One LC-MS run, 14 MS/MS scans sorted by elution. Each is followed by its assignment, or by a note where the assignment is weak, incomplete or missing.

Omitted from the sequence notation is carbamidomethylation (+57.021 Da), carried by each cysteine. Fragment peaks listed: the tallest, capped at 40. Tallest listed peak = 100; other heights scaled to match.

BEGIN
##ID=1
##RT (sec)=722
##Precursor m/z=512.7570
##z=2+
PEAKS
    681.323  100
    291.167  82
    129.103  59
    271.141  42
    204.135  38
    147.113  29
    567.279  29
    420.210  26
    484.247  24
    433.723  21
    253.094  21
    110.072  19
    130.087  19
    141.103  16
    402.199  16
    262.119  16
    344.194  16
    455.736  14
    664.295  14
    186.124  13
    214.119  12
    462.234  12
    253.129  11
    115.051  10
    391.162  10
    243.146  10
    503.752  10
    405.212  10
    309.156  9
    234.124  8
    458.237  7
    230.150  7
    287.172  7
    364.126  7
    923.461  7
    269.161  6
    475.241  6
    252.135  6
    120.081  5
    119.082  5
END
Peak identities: 120.081 = Imm-F, 129.103 = y1-H2O, 130.087 = y1-NH3, 147.113 = y1, 186.124 = y2-H2O, 204.135 = y2, 234.124 = internal-NF-CO, 262.119 = internal-NF, 291.167 = y3, 344.194 = b2, 391.162 = internal-NFE, 402.199 = y4-H2O, 420.210 = y4, 458.237 = b3, 462.234 = y7^2, 503.752 = p-H2O^2, 567.279 = y5, 664.295 = y6-NH3, 681.323 = y6, 923.461 = y7
ID: TK[GG]NFESGK (prob. 0.99)
Matched intensity: 66%; Order not shown by the fragments: none

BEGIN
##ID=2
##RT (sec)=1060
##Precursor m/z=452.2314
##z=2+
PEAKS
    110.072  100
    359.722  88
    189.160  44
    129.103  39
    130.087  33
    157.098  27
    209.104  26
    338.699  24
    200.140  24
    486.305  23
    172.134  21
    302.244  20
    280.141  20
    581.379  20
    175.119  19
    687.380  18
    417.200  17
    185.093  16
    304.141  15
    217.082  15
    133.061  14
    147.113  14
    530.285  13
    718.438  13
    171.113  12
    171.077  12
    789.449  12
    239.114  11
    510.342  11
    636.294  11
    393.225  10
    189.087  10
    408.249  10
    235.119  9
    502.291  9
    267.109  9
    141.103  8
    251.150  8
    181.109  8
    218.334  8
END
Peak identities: 175.119 = y1, 189.087 = a2, 217.082 = b2, 486.305 = y4, 687.380 = y6
ID: TDSNPTLR (prob. 0.90)
Matched intensity: 10%; Order not shown by the fragments: T1-D2, S3-N4, P5-L7

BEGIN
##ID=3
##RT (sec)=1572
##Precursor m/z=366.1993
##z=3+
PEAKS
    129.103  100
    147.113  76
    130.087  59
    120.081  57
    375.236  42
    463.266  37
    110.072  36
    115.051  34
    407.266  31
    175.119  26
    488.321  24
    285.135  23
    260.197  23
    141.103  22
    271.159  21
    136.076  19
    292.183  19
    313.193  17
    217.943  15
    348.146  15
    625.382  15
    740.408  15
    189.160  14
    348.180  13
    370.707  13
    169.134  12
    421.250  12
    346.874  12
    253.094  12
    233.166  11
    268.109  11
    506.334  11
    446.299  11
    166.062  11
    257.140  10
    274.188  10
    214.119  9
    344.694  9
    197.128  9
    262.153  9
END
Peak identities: 120.081 = Imm-F, 129.103 = y1-H2O, 130.087 = y1-NH3, 147.113 = y1, 260.197 = y2, 407.266 = y3, 488.321 = y4-H2O, 506.334 = y4
ID: NSM[Oxidation]K[GG]VFLK (prob. 0.99)
Matched intensity: 41%; Order not shown by the fragments: N1-K4

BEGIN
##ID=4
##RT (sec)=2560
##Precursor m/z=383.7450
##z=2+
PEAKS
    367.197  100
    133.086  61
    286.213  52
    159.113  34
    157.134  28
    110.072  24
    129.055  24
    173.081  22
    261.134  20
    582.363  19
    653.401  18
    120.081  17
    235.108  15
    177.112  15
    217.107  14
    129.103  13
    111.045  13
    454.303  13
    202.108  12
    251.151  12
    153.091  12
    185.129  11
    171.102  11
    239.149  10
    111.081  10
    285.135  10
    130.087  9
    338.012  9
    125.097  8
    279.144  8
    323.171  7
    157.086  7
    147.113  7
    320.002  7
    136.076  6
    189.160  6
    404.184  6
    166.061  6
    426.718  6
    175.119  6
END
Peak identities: 129.103 = y1-H2O, 130.087 = y1-NH3, 147.113 = y1, 157.134 = a2, 185.129 = b2, 454.303 = y4, 582.363 = y5, 653.401 = y6
ID: LAQIPPK (prob. 0.95)
Matched intensity: 17%; Order not shown by the fragments: I4-P6

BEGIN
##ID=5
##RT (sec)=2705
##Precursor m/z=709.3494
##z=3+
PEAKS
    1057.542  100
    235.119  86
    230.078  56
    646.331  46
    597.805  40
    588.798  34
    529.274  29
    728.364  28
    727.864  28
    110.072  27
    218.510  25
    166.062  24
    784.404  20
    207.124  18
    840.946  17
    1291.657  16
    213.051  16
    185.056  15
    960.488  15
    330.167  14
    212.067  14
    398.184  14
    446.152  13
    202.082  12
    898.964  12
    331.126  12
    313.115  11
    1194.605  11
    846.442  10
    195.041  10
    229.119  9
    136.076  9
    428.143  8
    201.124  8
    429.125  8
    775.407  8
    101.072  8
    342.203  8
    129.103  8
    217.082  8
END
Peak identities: 110.072 = Imm-H, 136.076 = Imm-Y, 201.124 = internal-DL-CO, 202.082 = a2, 207.124 = internal-PH-CO, 212.067 = b2-H2O, 213.051 = b2-NH3, 217.082 = internal-TD, 229.119 = internal-DL, 230.078 = b2, 235.119 = internal-PH, 313.115 = b3-H2O, 330.167 = internal-TDL, 331.126 = b3, 342.203 = internal-DLI, 398.184 = internal-YPH, 428.143 = b4-H2O, 429.125 = b4-NH3, 446.152 = b4, 529.274 = y9^2, 588.798 = y10-H2O^2, 597.805 = y10^2, 646.331 = y11^2, 727.864 = y12^2, 728.364 = y12^2 13C, 775.407 = y6, 784.404 = y13^2, 840.946 = y14^2, 846.442 = y7, 960.488 = y8, 1057.542 = y9, 1194.605 = y10, 1291.657 = y11
ID: DNTDLIYPHPNASAEK[GG]AR (prob. 0.99)
Matched intensity: 88%; Order not shown by the fragments: D1-N2, S13-R18

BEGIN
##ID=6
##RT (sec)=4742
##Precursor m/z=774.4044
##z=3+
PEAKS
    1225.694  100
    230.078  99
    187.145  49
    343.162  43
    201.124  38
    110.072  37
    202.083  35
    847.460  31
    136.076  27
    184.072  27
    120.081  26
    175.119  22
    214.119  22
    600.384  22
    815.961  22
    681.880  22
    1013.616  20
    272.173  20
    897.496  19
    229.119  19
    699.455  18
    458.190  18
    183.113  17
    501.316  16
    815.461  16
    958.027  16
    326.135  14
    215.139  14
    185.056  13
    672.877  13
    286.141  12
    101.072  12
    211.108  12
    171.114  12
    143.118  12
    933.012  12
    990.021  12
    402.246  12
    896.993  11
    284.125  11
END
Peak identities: 110.072 = Imm-H, 143.118 = internal-AV-CO, 171.114 = internal-AV, 175.119 = y1, 201.124 = internal-DL-CO, 202.083 = a2, 229.119 = internal-DL, 230.078 = b2, 286.141 = internal-DAV, 326.135 = b3-NH3, 343.162 = b3, 402.246 = y3, 458.190 = b4, 501.316 = y4, 600.384 = y5, 672.877 = y13-H2O^2, 681.880 = y13^2, 699.455 = y6, 815.461 = y16-CH4SO^2, 815.961 = y16-CH4SO^2 13C, 847.460 = y16^2, 896.993 = y17^2, 897.496 = y17^2 13C, 958.027 = y19-CH4SO^2, 990.021 = y19^2, 1013.616 = y10, 1225.694 = y12
ID: NDLDAVALM[Oxidation]HPDGSAVVVVLNR (prob. 0.99)
Matched intensity: 73%; Order not shown by the fragments: N1-D2, A7-M9, P11-D12, G13-V16, L20-N21

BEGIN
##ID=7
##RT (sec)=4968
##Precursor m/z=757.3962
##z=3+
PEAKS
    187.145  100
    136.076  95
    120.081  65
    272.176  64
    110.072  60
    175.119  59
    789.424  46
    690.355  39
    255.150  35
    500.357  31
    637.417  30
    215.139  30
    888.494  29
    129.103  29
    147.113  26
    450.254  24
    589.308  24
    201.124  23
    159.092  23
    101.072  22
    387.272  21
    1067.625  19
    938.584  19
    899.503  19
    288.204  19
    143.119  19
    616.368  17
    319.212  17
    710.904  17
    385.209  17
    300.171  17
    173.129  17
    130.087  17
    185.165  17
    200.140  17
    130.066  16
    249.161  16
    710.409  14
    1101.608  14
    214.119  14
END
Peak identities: 159.092 = Imm-W, 175.119 = y1, 272.176 = a2, 300.171 = b2, 385.209 = internal-PSLS, 589.308 = y4, 690.355 = y5, 789.424 = y6, 888.494 = y7, 1101.608 = y9
ID: WLPSLSPDCINVVVTGK[GG]DR (prob. 0.90)
Matched intensity: 28%; Order not shown by the fragments: W1-L2, P3-I10, N11-V12, G16-D18

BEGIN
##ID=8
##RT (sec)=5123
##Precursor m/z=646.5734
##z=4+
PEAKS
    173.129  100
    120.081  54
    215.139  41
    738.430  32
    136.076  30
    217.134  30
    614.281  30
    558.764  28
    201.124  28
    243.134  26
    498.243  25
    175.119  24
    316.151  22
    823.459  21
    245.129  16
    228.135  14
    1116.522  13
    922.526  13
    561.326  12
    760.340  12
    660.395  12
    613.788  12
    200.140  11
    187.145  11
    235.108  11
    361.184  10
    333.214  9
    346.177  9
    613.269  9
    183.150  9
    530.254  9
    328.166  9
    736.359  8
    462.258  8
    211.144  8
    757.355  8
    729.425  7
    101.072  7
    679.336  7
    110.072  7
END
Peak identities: 101.072 = Imm-Q, 110.072 = Imm-H, 120.081 = Imm-F, 136.076 = Imm-Y, 175.119 = y1, 200.140 = internal-LN-CO, 215.139 = a2, 217.134 = internal-PF-CO, 228.135 = internal-LN, 243.134 = b2, 245.129 = internal-PF, 328.166 = internal-PFT-H2O, 346.177 = internal-PFT, 361.184 = y3, 498.243 = y4, 530.254 = y8^2, 558.764 = y9^2, 613.269 = y5, 613.788 = y10-H2O^2, 614.281 = y10-NH3^2, 679.336 = y11^2, 736.359 = y12^2, 757.355 = internal-PFTTYF, 760.340 = y6, 1116.522 = y9
ID: IEPFTTYFLNLQGGK[GG]FDHADR (prob. 0.99)
Matched intensity: 60%; Order not shown by the fragments: I1-E2, P3-L9, L11-Q12, G14-K15, A19-D20

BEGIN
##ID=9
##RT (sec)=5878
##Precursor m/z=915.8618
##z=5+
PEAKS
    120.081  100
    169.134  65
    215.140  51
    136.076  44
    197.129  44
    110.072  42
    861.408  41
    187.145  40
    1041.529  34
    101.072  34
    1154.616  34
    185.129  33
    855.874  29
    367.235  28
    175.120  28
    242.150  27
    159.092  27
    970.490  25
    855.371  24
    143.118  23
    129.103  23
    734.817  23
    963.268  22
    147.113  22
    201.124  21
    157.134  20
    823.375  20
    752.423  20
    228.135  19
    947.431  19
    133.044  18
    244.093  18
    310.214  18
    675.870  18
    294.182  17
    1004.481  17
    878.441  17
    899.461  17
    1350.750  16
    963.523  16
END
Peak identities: 101.072 = Imm-Q, 110.072 = Imm-H, 120.081 = Imm-F, 129.103 = y1-H2O, 133.044 = Imm-C(cam), 147.113 = y1, 215.140 = a2, 294.182 = y2, 310.214 = internal-PVL, 675.870 = y12^2, 899.461 = y7, 970.490 = y8, 1041.529 = y9, 1154.616 = y10, 1350.750 = y12
ID: EIGINEDQFQEACTSPLAK[GG]THTSQAILQPVLAAEDFTIFK (prob. 0.60)

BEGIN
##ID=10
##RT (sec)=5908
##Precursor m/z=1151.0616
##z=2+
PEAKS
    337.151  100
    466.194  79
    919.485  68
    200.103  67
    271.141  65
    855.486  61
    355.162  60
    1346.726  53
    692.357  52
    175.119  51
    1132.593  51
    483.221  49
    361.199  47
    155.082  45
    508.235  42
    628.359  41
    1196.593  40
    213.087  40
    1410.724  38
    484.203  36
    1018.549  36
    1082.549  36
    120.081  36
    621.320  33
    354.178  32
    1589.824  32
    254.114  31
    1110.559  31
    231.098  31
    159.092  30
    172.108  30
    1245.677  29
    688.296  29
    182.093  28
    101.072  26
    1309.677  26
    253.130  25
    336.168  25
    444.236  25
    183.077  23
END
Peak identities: 101.072 = a1, 120.081 = Imm-F, 159.092 = Imm-W, 172.108 = a2, 175.119 = y1, 182.093 = b2-H2O, 183.077 = b2-NH3, 200.103 = b2, 213.087 = internal-TE-H2O, 231.098 = internal-TE, 253.130 = b3-H2O, 254.114 = b3-NH3, 271.141 = b3, 354.178 = b4-H2O, 355.162 = b4-NH3, 361.199 = y2, 444.236 = y3-CH4SO, 483.221 = b5-H2O, 484.203 = b5-NH3, 508.235 = y3, 621.320 = y4, 628.359 = y5-CH4SO, 688.296 = b7-NH3, 692.357 = y5, 855.486 = y8-CH4SO, 919.485 = y8, 1018.549 = y9-CH4SO, 1082.549 = y9, 1132.593 = y10-CH4SO, 1196.593 = y10, 1245.677 = y11-CH4SO, 1309.677 = y11, 1346.726 = y12-CH4SO, 1410.724 = y12, 1589.824 = y14-CH4SO
ID: QAATEFGWTLNYGGIALM[Oxidation]WR (prob. 0.99)
Matched intensity: 83%; Order not shown by the fragments: Q1-A2, T4-W8, G13-I15

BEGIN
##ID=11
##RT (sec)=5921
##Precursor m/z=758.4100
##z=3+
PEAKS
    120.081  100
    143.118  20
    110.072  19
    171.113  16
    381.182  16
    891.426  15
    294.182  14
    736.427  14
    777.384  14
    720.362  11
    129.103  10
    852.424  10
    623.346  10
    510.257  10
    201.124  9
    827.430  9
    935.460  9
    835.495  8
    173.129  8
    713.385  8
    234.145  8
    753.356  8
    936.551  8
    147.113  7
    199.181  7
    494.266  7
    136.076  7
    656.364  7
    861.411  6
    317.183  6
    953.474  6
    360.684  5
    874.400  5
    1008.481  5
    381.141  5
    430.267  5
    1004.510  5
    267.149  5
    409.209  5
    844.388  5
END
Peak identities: 110.072 = Imm-H, 120.081 = Imm-F, 129.103 = y1-H2O, 147.113 = y1, 173.129 = internal-VT-CO, 201.124 = internal-VT, 294.182 = y2, 409.209 = y3, 510.257 = y4, 623.346 = y5, 736.427 = y6, 753.356 = b7, 835.495 = y7, 852.424 = b8, 935.460 = b9-H2O, 936.551 = y8, 953.474 = b9
ID: SSAQHLEVTVGDLTVIITDFK (prob. 0.99)
Matched intensity: 57%; Order not shown by the fragments: S1-E7, V10-L13
Another precursor seems to contribute: AVANETGAFFFLINGPEIM[Oxidation]SK, 3+, precursor 758.05. Ions: 171.113 = b2, 234.145 = y2, 381.182 = y3, 494.266 = y4, 720.362 = y6, 777.384 = y7, 861.411 = b9, 891.426 = y8, 1004.510 = y9, 1008.481 = b10

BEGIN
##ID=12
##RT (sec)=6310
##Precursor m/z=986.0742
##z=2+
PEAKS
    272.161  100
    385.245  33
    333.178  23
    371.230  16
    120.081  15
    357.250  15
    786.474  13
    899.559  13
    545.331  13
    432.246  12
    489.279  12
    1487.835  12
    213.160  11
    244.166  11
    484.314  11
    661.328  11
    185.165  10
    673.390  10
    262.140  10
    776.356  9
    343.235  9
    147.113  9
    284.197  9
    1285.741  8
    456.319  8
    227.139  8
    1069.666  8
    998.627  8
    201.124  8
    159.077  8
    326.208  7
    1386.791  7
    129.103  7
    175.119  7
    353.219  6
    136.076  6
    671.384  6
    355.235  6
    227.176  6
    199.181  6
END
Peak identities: 129.103 = y1-H2O, 147.113 = y1, 159.077 = b2, 185.165 = internal-IV-CO, 199.181 = internal-II-CO, 201.124 = internal-VT, 213.160 = internal-IV, 227.176 = internal-II, 244.166 = a3, 262.140 = y2, 272.161 = b3, 284.197 = internal-GII, 333.178 = y3, 355.235 = internal-LLQ, 357.250 = a4, 385.245 = b4, 432.246 = y4, 456.319 = a5, 484.314 = b5, 545.331 = y5, 673.390 = y6, 786.474 = y7, 899.559 = y8, 998.627 = y9, 1069.666 = y10, 1285.741 = y12, 1386.791 = y13, 1487.835 = y14
ID: TGIIVTTSEAVLLQLVADK (prob. 0.99)
Matched intensity: 78%; Order not shown by the fragments: T1-G2, S8-E9

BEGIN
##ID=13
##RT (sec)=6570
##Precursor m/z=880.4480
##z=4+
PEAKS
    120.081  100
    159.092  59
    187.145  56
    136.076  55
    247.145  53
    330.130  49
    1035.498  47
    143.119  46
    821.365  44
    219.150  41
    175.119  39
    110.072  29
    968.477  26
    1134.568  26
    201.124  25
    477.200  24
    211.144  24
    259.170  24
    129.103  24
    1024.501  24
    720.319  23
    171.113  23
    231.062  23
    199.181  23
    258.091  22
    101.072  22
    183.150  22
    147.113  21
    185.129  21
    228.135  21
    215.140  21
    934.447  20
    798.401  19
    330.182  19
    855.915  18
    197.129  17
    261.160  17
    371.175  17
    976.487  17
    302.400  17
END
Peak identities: 101.072 = Imm-Q, 120.081 = Imm-F, 175.119 = y1, 231.062 = b2, 330.130 = b3, 371.175 = internal-PCI, 477.200 = b4, 720.319 = y6, 821.365 = y7, 934.447 = y8, 1035.498 = y9, 1134.568 = y10
ID: DDVFLSVPCILGQNGISDLVK[GG]VTLTSEEEAR (prob. 0.90)
Matched intensity: 36%; Order not shown by the fragments: L5-K21, S26-A30

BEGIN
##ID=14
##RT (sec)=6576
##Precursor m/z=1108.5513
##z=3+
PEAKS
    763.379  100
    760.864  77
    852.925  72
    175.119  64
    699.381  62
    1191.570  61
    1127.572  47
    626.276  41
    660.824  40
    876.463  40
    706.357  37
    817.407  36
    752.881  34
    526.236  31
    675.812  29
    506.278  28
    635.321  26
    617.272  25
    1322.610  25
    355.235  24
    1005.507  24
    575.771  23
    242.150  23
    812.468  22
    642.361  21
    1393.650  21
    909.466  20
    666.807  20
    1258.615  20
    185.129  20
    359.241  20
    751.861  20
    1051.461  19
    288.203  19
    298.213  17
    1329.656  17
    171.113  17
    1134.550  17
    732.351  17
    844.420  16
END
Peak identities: 171.113 = internal-VA, 175.119 = y1, 185.129 = internal-IA, 242.150 = internal-GIA, 288.203 = y2, 298.213 = internal-IAL, 355.235 = internal-LGIA, 359.241 = y3, 506.278 = y4, 617.272 = b13-H2O^2, 626.276 = b13^2, 635.321 = y5, 642.361 = y6-CH4SO, 666.807 = b14-H2O^2, 675.812 = b14^2, 699.381 = y7-CH4SO, 706.357 = y6, 732.351 = b15^2, 751.861 = b16-H2O^2, 760.864 = b16^2, 763.379 = y7, 812.468 = y8-CH4SO, 817.407 = b17^2, 844.420 = b18-NH3^2, 852.925 = b18^2, 876.463 = y8, 909.466 = b19^2, 1005.507 = y9, 1127.572 = y11-CH4SO, 1134.550 = y10, 1191.570 = y11, 1258.615 = y12-CH4SO, 1322.610 = y12, 1329.656 = y13-CH4SO, 1393.650 = y13
ID: EAPADM[Oxidation]GAHQGVAVLGIALIAMGEEIGAEM[Oxidation]ALR (prob. 0.99)
Matched intensity: 89%; Order not shown by the fragments: E1-A13

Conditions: Sample species: Homo sapiens. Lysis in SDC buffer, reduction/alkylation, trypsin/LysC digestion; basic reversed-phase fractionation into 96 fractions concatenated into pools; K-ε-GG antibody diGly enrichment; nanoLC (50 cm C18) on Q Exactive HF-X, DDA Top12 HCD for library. The sample was digested using trypsin. The peptide ions were fragmented by HCD.